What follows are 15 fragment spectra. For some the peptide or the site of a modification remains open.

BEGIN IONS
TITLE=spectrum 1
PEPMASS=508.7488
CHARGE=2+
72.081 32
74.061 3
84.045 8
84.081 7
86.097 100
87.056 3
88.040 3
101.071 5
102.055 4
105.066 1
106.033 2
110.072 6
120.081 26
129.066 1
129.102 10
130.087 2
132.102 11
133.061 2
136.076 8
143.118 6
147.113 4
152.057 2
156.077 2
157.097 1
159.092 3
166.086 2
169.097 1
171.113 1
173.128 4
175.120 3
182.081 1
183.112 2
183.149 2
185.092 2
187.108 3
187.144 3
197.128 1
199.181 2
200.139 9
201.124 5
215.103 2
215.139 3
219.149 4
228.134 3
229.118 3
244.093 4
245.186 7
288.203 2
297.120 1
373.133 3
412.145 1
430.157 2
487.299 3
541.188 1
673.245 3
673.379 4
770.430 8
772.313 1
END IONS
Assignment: DQEGQDVLL (0.80) / other (0.20)
What each peak is: [(132.102, "y1"), (245.186, "y2"), (244.093, "b2"), (373.133, "b3"), (430.157, "b4"), (673.245, "b6"), (772.313, "b7"), (412.145, "b4-H2O"), (541.188, "b5-NH3"), (88.040, "a1"), (187.108, "int DV-CO"), (215.103, "int DV"), (72.081, "immonium V"), (84.045, "immonium E-H2O"), (86.097, "immonium L/I"), (101.071, "immonium Q"), (102.055, "immonium E")]

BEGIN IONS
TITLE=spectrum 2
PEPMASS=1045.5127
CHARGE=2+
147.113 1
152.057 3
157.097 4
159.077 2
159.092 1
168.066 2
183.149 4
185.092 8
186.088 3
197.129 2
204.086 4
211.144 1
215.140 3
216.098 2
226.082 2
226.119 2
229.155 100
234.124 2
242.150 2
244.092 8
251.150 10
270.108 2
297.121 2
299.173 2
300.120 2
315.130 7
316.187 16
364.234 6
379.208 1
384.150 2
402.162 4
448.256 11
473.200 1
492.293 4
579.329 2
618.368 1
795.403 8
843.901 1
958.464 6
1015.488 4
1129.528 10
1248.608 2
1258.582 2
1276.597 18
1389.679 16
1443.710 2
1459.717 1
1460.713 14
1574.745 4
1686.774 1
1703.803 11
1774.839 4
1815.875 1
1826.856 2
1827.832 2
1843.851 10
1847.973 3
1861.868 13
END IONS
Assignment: LHLQSTDYGNFLANEASPL (0.99)
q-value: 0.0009
Protein's organism: Mus musculus
Stretches of unproven order: L1-H2, T6-D7, N14-E15, P18-L19
What each peak is: [(229.155, "y2"), (316.187, "y3"), (251.150, "b2"), (364.234, "b3"), (492.293, "b4"), (579.329, "b5"), (795.403, "b7"), (958.464, "b8"), (1015.488, "b9"), (1129.528, "b10"), (1276.597, "b11"), (1389.679, "b12"), (1460.713, "b13"), (1703.803, "b15"), (1774.839, "b16"), (1861.868, "b17"), (211.144, "y2-H2O"), (1258.582, "b11-H2O"), (1686.774, "b15-NH3"), (1843.851, "b17-H2O"), (1248.608, "a11"), (157.097, "int SP-CO"), (159.077, "int AS"), (185.092, "int SP"), (186.088, "int AN"), (216.098, "int QS"), (226.082, "int NE-H2O"), (242.150, "int LQ"), (244.092, "int NE"), (297.121, "int ANE-H2O"), (299.173, "int LAN"), (315.130, "int ANE"), (379.208, "int HLQ"), (402.162, "int NEAS")]

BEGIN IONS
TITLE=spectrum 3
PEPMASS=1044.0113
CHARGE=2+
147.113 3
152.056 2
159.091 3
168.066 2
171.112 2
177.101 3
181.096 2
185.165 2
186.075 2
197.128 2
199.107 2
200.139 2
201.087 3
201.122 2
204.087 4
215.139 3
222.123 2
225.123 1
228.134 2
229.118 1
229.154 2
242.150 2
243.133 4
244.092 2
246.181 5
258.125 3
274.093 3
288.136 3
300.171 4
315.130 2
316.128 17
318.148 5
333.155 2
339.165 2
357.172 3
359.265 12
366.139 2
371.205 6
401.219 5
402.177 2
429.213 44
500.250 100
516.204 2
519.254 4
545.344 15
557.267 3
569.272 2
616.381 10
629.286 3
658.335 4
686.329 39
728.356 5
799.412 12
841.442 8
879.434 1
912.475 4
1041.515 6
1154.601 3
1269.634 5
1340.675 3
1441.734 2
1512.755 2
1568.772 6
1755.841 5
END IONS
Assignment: DREDIVIAELDATANELEA (0.90)
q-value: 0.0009
Protein's organism: Mus musculus
Stretches of unproven order: D1-D4, N15-E16, L17-A19
What each peak is: [(516.204, "b4"), (629.286, "b5"), (728.356, "b6"), (841.442, "b7"), (912.475, "b8"), (1041.515, "b9"), (1154.601, "b10"), (1269.634, "b11"), (1340.675, "b12"), (1441.734, "b13"), (1512.755, "b14"), (1755.841, "b16"), (201.087, "y2-H2O")]

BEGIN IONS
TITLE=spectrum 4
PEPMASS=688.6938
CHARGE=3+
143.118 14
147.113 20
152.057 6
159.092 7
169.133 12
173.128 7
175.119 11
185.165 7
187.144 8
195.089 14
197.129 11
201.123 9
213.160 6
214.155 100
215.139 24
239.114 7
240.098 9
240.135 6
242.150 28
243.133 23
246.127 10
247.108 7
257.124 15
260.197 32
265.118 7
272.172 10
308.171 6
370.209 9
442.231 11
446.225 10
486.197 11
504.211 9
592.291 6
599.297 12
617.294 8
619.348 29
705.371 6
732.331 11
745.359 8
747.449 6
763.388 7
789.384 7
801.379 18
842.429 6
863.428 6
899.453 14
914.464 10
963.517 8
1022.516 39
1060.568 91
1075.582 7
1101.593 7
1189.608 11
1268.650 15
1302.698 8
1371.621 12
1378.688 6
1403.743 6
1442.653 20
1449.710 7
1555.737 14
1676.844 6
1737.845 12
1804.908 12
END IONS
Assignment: [+57.0215]-ALQQYTLEPSEKPFDLK (0.70) / other (0.30)
What each peak is: [(147.113, "y1"), (260.197, "y2"), (619.348, "y5"), (963.517, "y8"), (1060.568, "y9"), (1189.608, "y10"), (1302.698, "y11"), (1403.743, "y12"), (242.150, "b2"), (370.209, "b3"), (1676.844, "y14-H2O"), (745.359, "b6-NH3"), (763.388, "b13-NH3 2+"), (214.155, "a2"), (187.144, "int TL-CO"), (197.129, "int TL-H2O"), (215.139, "int TL"), (243.133, "int LE"), (247.108, "int YT-H2O"), (257.124, "int QQ"), (265.118, "int YT"), (442.231, "int PSEK")]

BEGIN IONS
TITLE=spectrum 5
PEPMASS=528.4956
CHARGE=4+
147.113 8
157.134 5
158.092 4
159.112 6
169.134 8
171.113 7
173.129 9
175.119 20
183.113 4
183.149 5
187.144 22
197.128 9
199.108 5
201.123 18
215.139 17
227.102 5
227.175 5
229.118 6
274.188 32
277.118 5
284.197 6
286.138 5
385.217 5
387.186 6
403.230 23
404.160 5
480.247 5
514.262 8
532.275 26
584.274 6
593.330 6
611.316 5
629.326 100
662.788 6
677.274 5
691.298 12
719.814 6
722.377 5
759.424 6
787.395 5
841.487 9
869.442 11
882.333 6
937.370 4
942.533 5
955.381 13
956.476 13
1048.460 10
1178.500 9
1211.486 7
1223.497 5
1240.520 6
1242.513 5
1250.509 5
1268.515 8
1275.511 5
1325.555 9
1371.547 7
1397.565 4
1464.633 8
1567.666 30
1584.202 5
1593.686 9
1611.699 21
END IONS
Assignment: ITGLDPVEANFEGTPEEVR with a calcium ion in place of two protons (+37.947 Da) (unlocalised) (0.90)
Protein's organism: Mus musculus
What each peak is: [(175.119, "y1"), (274.188, "y2"), (403.230, "y3"), (532.275, "y4"), (629.326, "y5"), (787.395, "y7"), (1611.699, "y14"), (215.139, "b2"), (1048.460, "b10"), (158.092, "y1-NH3"), (385.217, "y3-H2O"), (514.262, "y4-H2O"), (611.316, "y5-H2O"), (1397.565, "y12-H2O"), (1593.686, "y14-H2O"), (197.128, "b2-H2O"), (1178.500, "b11-NH3"), (1464.633, "b14-H2O"), (187.144, "a2"), (171.113, "int GL"), (199.108, "int TP"), (201.123, "int LD-CO"), (227.102, "int PE"), (229.118, "int LD"), (277.118, "int FE"), (286.138, "int GLD"), (387.186, "int TGLD")]

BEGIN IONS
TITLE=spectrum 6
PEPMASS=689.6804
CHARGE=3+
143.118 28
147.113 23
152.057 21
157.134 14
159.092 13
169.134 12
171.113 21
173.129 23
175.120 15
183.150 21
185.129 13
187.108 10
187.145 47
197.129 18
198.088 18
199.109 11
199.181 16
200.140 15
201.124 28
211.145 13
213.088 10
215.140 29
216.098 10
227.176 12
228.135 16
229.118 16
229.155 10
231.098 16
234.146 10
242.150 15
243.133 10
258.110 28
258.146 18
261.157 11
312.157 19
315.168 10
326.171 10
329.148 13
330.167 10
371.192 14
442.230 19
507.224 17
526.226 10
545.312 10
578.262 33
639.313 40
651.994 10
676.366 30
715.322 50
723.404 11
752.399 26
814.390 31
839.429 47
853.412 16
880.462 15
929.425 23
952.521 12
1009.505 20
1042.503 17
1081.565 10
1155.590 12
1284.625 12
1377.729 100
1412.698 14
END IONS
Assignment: LPTETLQELLDVHAAC[+57.0215]EK (0.90)
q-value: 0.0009
Stretches of unproven order: T3-L6, A15-E17
What each peak is: [(147.113, "y1"), (507.224, "y4"), (578.262, "y5"), (715.322, "y6"), (814.390, "y7"), (929.425, "y8"), (1042.503, "y9"), (1155.590, "y10"), (1284.625, "y11"), (1412.698, "y12"), (651.994, "y17 3+"), (211.145, "b2"), (258.146, "y2-H2O"), (183.150, "a2"), (371.192, "int LQE")]

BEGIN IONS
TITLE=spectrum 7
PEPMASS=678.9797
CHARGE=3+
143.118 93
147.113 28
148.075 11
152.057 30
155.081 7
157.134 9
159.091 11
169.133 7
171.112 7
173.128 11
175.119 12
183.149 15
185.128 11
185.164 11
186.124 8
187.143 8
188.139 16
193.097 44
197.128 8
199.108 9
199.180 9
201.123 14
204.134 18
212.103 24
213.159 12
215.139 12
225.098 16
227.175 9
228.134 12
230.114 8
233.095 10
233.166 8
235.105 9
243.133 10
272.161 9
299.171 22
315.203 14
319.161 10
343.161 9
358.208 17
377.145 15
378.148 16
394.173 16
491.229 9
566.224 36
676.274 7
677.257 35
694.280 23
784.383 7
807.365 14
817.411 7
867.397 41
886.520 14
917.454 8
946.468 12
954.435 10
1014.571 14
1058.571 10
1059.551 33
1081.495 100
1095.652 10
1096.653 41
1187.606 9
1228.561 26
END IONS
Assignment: [+57.0215]-YYRPTEVDFLQGDC[+57.0215]SK (0.60) / other (0.40)
What each peak is: [(147.113, "y1"), (394.173, "y3"), (566.224, "y5"), (694.280, "y6"), (807.365, "y7"), (954.435, "y8"), (319.161, "b4 2+"), (867.397, "b6"), (1081.495, "b8"), (1228.561, "b9"), (377.145, "y3-NH3"), (676.274, "y6-H2O"), (677.257, "y6-NH3"), (193.097, "a1"), (299.171, "int LQG")]

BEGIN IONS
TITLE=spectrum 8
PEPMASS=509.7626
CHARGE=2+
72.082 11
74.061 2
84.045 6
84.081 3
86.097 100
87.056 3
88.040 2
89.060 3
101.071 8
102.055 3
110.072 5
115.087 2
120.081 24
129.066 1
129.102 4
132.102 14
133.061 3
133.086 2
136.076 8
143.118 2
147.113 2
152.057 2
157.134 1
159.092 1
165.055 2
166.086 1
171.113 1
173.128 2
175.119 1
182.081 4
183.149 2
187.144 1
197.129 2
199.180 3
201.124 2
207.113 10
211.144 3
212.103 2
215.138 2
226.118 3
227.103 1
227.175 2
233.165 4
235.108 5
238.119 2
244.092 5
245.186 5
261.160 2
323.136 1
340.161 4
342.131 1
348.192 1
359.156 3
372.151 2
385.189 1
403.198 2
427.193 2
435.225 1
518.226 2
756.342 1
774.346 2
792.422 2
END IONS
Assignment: DQQPGTFLL (0.25) / other (0.75)
What each peak is: [(132.102, "y1"), (245.186, "y2"), (244.092, "b2"), (372.151, "b3"), (774.346, "b7"), (227.175, "y2-H2O"), (88.040, "a1"), (226.118, "int QP"), (233.165, "int FL-CO"), (261.160, "int FL"), (403.198, "int PGTF"), (74.061, "immonium T"), (84.045, "immonium Q-NH3"), (86.097, "immonium L/I"), (101.071, "immonium Q"), (120.081, "immonium F")]

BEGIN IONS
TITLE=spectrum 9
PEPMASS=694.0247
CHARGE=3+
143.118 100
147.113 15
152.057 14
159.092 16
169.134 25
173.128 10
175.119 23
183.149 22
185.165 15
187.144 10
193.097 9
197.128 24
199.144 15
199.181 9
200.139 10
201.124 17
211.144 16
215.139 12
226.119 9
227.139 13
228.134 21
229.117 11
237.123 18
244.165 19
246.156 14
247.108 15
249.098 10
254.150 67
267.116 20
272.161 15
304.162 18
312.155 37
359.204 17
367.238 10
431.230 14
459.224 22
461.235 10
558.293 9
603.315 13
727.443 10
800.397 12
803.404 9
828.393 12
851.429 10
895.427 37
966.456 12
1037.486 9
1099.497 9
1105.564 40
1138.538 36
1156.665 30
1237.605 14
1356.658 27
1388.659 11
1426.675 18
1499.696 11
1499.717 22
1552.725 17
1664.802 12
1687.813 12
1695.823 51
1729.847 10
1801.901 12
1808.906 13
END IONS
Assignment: [+57.0215]-ITLPVDFVTADKFDENAK (0.70) / other (0.30)
What each peak is: [(147.113, "y1"), (461.235, "y4"), (851.429, "y7"), (966.456, "y8"), (1037.486, "y9"), (1138.538, "y10"), (1237.605, "y11"), (1499.696, "y13"), (1695.823, "y15"), (1808.906, "y16"), (272.161, "b2"), (200.139, "y2-H2O"), (201.124, "y2-NH3"), (254.150, "b2-H2O"), (367.238, "b3-H2O"), (143.118, "a1"), (244.165, "a2"), (312.155, "int PVD"), (459.224, "int PVDF"), (558.293, "int PVDFV")]

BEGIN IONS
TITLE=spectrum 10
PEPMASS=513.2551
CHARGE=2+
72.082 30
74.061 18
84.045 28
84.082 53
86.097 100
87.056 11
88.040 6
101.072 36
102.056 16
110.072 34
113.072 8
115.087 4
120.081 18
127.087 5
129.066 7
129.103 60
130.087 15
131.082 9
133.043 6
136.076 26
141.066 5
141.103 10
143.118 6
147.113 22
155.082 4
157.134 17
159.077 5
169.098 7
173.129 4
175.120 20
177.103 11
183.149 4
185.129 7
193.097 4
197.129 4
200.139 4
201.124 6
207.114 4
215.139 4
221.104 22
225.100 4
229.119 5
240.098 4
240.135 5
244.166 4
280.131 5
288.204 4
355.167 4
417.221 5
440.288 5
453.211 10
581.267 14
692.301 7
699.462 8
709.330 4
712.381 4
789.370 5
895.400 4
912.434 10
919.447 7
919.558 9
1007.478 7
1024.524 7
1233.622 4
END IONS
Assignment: HSEVQQANL (0.30) / other (0.70)
What each peak is: [(225.100, "b2"), (453.211, "b4"), (581.267, "b5"), (709.330, "b6"), (355.167, "b6 2+"), (229.119, "y2-NH3"), (692.301, "b6-NH3"), (72.082, "immonium V"), (84.045, "immonium E-H2O"), (86.097, "immonium L/I"), (87.056, "immonium N"), (101.072, "immonium Q"), (102.056, "immonium E"), (110.072, "immonium H")]

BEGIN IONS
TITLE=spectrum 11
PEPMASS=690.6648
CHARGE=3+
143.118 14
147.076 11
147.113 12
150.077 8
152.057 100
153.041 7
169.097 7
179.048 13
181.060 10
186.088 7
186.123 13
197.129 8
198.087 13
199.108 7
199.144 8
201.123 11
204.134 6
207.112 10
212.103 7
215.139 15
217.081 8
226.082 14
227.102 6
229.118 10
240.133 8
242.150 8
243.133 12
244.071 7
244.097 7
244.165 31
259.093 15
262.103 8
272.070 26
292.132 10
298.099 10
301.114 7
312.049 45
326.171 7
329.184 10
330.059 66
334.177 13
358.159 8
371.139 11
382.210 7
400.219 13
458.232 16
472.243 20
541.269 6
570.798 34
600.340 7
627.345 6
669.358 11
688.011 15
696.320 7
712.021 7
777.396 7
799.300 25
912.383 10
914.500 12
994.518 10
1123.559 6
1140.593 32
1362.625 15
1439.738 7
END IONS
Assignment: QC[+57.0215]VENADLPEGEKKPIDQ (0.99)
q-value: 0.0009
Protein's organism: Mus musculus
Stretches of unproven order: Q1-E4, A6-D7, P9-E10, G11-K13, P15-I16
What each peak is: [(147.076, "y1"), (262.103, "y2"), (472.243, "y4"), (600.340, "y5"), (914.500, "y8"), (1140.593, "y10"), (570.798, "y10 2+"), (627.345, "y11 2+"), (1439.738, "y13"), (777.396, "y14 2+"), (244.097, "y2-H2O"), (358.159, "y3-NH3"), (1123.559, "y10-NH3"), (272.070, "b2-NH3"), (371.139, "b3-NH3"), (799.300, "b7-H2O"), (912.383, "b8-H2O"), (301.114, "int NAD"), (326.171, "int DLP"), (669.358, "int PEGEKK")]

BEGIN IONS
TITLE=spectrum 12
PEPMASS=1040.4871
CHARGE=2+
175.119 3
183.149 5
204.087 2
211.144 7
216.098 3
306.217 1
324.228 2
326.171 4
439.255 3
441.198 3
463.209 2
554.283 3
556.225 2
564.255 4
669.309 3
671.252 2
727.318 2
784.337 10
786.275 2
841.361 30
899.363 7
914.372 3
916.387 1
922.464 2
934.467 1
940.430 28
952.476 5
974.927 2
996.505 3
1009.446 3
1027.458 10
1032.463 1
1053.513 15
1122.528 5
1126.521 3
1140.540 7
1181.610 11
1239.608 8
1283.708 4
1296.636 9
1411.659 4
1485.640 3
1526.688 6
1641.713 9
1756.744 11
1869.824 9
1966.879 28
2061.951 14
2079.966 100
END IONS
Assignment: LPLDDDDDKIVGGYTC[+57.0215]QR (0.99)
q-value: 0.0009
Protein's organism: Mus musculus
Stretches of unproven order: C16-Q17
What each peak is: [(175.119, "y1"), (463.209, "y3"), (564.255, "y4"), (727.318, "y5"), (841.361, "y7"), (940.430, "y8"), (1053.513, "y9"), (1181.610, "y10"), (1411.659, "y12"), (1526.688, "y13"), (1641.713, "y14"), (1756.744, "y15"), (1869.824, "y16"), (1966.879, "y17"), (211.144, "b2"), (324.228, "b3"), (439.255, "b4"), (554.283, "b5"), (669.309, "b6"), (784.337, "b7"), (899.363, "b8"), (1027.458, "b9"), (1140.540, "b10"), (1239.608, "b11"), (1296.636, "b12"), (306.217, "b3-H2O"), (1009.446, "b9-H2O"), (1122.528, "b10-H2O"), (183.149, "a2"), (2079.966, "parent"), (326.171, "int PLD"), (441.198, "int PLDD"), (556.225, "int PLDDD"), (671.252, "int PLDDDD")]

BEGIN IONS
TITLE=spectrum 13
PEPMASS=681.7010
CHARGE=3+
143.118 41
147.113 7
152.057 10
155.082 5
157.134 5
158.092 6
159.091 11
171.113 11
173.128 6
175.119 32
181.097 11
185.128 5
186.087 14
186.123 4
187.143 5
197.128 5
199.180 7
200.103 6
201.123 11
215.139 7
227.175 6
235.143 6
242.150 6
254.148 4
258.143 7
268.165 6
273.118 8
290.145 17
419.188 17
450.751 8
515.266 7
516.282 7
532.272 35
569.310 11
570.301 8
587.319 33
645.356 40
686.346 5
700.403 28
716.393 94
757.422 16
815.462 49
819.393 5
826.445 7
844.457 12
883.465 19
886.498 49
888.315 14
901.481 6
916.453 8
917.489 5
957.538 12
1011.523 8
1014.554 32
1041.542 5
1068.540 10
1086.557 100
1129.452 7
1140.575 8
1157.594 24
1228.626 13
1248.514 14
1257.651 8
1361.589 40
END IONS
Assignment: [+57.0215]-LPFTALGSGQGAAVALLEDR (0.85) / other (0.15)
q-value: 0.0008
Stretches of unproven order: F3-T4
What each peak is: [(175.119, "y1"), (290.145, "y2"), (419.188, "y3"), (532.272, "y4"), (645.356, "y5"), (716.393, "y6"), (815.462, "y7"), (886.498, "y8"), (957.538, "y9"), (1014.554, "y10"), (171.113, "b1"), (268.165, "b2"), (516.282, "b4"), (587.319, "b5"), (700.403, "b6"), (757.422, "b7"), (844.457, "b8"), (901.481, "b9"), (1086.557, "b11"), (1157.594, "b12"), (1228.626, "b13"), (158.092, "y1-NH3"), (273.118, "y2-NH3"), (569.310, "b5-H2O"), (826.445, "b8-H2O"), (883.465, "b9-H2O"), (1011.523, "b10-H2O"), (1068.540, "b11-H2O"), (1140.575, "b12-NH3"), (143.118, "a1"), (157.134, "int AL-CO"), (185.128, "int AL"), (186.087, "int GQ"), (199.180, "int LL-CO"), (200.103, "int GAA"), (227.175, "int LL"), (242.150, "int ALG"), (258.143, "int LGS")]

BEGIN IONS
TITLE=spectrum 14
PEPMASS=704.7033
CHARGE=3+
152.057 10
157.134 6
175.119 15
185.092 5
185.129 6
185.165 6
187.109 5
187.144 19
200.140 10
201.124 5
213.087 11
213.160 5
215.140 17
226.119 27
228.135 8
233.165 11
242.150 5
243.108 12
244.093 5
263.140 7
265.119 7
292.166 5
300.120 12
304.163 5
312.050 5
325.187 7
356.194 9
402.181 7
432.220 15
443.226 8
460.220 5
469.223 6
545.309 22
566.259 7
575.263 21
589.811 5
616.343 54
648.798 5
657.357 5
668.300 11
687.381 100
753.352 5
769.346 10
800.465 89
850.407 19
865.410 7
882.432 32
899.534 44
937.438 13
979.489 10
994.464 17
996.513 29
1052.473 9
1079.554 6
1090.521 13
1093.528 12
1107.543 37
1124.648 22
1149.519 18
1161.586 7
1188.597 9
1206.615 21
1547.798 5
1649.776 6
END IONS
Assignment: [+57.0215]-IAREEHGSGKMAVISGVGTR (0.30) / other (0.70)
What each peak is: [(175.119, "y1"), (242.150, "b2"), (850.407, "b7"), (937.438, "b8"), (469.223, "b8 2+"), (994.464, "b9"), (460.220, "b8-H2O 2+")]

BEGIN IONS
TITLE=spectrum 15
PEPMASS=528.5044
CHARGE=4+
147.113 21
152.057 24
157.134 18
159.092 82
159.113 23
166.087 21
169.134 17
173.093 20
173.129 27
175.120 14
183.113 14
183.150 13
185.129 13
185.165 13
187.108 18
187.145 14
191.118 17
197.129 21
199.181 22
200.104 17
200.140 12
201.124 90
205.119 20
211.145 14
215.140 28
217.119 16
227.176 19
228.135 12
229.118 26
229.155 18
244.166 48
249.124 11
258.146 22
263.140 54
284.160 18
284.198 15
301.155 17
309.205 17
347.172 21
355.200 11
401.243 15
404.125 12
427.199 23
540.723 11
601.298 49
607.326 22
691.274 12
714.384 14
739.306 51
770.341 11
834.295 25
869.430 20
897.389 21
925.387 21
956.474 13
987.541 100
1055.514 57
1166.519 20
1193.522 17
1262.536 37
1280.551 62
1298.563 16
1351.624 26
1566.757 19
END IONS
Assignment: ESLSQPGDFVLSVLNDQPK and a calcium ion in place of two protons (+37.947 Da), position not fixed by the fragments (0.40) / other (0.60)
What each peak is: [(147.113, "y1"), (244.166, "y2"), (601.298, "y5"), (301.155, "y5 2+"), (714.384, "y6"), (1566.757, "y14"), (1298.563, "b12"), (355.200, "y3-NH3"), (834.295, "b8-H2O"), (1193.522, "b11-H2O"), (1280.551, "b12-H2O")]

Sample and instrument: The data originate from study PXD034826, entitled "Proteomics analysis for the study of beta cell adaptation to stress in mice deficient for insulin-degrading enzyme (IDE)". The sample was taken from Mus musculus. The peptides result from digestion with trypsin. Data were collected on timsTOF. Where isotope peaks gave a fragment's charge, it was converted to its singly charged m/z.